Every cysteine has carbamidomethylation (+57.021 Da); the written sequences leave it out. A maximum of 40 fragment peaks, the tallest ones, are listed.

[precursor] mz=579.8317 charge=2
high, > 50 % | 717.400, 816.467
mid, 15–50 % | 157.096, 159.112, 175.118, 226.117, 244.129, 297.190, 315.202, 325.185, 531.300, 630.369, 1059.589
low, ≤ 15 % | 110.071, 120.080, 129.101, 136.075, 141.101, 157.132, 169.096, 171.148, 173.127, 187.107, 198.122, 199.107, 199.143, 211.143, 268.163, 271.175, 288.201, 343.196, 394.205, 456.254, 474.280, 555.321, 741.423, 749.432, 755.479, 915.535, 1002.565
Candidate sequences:
  VGSVVSVGWLR: confident, 99%
Modified residues: none; Theoretical neutral mass: 1157.6557 Da; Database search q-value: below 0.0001; Protein: Sodium-dependent phosphate transporter 1 (SLC20A1, Q8WUM9); Protein's organism: Homo sapiens; Order not fixed by the main ion series: none
Fragment matches:
* 129.101 = a2
* 157.096 = b2
* 159.112 = int(SV-28)
* 169.096 = int(SV-18)
* 171.148 = int(VV-28)
* 175.118 = y1
* 187.107 = int(SV)
* 199.143 = int(VV)
* 226.117 = b3-18
* 244.129 = b3
* 271.175 = y2-17
* 288.201 = y2
* 315.202 = a4
* 325.185 = b4-18
* 343.196 = b4
* 474.280 = y3
* 531.300 = y4
* 630.369 = y5
* 717.400 = y6
* 816.467 = y7
* 915.535 = y8
* 1002.565 = y9
* 1059.589 = y10

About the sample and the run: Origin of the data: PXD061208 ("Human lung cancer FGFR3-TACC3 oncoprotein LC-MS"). Sample from Homo sapiens. Sample conditions: strain: A549; material: cell lysate immunoprecipitate; extract: anti-FLAG immunoprecipitation. Cleavage enzyme: trypsin. Measured on Orbitrap Exploris 480 (HCD).